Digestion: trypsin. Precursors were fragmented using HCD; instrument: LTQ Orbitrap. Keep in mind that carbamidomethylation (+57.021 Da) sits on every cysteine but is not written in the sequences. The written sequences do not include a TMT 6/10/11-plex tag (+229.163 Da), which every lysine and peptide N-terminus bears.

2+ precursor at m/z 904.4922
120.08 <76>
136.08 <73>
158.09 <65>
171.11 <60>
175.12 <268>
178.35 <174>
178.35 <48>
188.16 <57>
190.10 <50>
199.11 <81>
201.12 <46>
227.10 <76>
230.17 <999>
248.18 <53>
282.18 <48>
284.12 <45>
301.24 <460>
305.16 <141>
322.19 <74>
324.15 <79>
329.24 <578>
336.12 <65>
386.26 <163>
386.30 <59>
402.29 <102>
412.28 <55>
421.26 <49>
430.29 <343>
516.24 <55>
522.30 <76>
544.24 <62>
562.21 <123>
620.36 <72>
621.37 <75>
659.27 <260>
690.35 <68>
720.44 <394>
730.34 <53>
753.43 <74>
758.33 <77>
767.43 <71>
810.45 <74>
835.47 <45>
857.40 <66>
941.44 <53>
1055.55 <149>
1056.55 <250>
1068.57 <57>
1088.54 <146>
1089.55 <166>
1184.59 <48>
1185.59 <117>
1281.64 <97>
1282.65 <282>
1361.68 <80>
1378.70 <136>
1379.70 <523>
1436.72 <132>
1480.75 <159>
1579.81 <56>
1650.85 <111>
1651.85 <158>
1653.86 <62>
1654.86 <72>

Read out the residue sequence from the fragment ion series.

From precursor m/z 904.4922 and charge 2+, the neutral mass comes to 1806.970 Da.

Here is the y series, read from the C-terminus and starting from water plus a proton (19.018):
y1 175.12: +156.10 = R
y2 322.19: +147.07 = F
y3 421.26: +99.07 = V
y4 522.30: +101.04 = T
y5 621.37: +99.07 = V
y6 720.44: +99.07 = V
y7 835.47: +115.03 = D
y9 1055.55: +220.08 = a gap (could be G + Y, in either order)
y10 1184.59: +129.04 = E
y11 1281.64: +97.05 = P
y12 1378.70: +97.06 = P
Delta (MH+ - last y): 429.28 = a gap (could be L/I + S, or T + V, after taking off the terminal +229.16, in either order)

b series from the N-terminal end, starting value H+ (1.007):
b1 329.24: +328.23 = V with the terminal +229.16
b2 430.29: +101.05 = T
b? 753.43: +323.14 = a gap (could be H + W, in either order)
b? 810.45: +57.02 = G
b? 1088.54: +278.09 = a gap (could be D + Y, or F + M, or M + M(+15.99), in either order)

From b 810.45, y 835.47 and the neutral mass: 163.06 = Y

Spectrum assigned to VTPPEGYDVVTVFR (calc. 1806.972 Da).

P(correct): 99%
Ion assignments: 120.08: immonium F; 136.08: immonium Y; 158.09: y1-NH3; 171.11: internal-TP-CO; 175.12: y1; 199.11: internal-TP; 201.12: internal-VT; 227.10: internal-PE; 230.17: intact tag; 284.12: internal-PEG; 301.24: a1; 305.16: y2-NH3; 322.19: y2; 324.15: internal-PPE; 329.24: b1; 336.12: internal-GYD; 402.29: a2; 412.28: b2-H2O; 421.26: y3; 430.29: b2; 522.30: y4; 544.24: internal-PPEGY; 562.21: internal-PEGYD; 621.37: y5; 659.27: internal-PPEGYD; 720.44: y6; 753.43: b5; 810.45: b6; 835.47: y7; 1055.55: y9; 1088.54: b8; 1089.55: b8 isotope; 1184.59: y10; 1281.64: y11; 1378.70: y12